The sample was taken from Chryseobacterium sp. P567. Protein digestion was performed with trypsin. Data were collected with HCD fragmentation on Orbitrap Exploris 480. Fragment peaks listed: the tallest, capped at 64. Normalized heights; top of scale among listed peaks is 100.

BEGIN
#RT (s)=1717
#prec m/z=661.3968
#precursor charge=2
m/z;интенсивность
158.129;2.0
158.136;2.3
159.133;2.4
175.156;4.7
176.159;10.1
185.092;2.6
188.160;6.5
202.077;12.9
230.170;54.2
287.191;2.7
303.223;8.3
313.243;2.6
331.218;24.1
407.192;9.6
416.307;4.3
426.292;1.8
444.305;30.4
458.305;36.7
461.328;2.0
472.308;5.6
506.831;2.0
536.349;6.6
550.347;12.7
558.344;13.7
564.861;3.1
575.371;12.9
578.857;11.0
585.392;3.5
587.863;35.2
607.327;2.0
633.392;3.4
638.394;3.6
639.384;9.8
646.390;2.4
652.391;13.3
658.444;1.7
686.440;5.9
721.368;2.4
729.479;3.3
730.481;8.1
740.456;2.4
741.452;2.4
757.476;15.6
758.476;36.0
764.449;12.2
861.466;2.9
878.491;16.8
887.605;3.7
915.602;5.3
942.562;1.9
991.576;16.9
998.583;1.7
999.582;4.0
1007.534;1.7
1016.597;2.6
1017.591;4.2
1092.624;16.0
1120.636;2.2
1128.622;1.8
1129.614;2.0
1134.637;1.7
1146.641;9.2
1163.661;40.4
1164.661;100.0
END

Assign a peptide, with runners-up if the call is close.
[+229.1629]-TINK[+229.1629]PSGF (99%)

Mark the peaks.
230.17: intact tag
303.22: a1
331.22: b1
407.19: y4
416.31: a2
426.29: b2-H2O
444.31: b2
458.31: b4^2+
506.83: b5^2+
550.35: b6^2+
558.34: b3
578.86: b7^2+
585.39: internal INK[+229.1629]
652.39: prec-H2O^2+
764.45: y5
861.47: y6-NH3
878.49: y6
887.61: a4
915.60: b4
991.58: y7

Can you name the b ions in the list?
b1, b2, b3, b4, b5, b6 and b7.

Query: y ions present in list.
y4, y5, y6 and y7.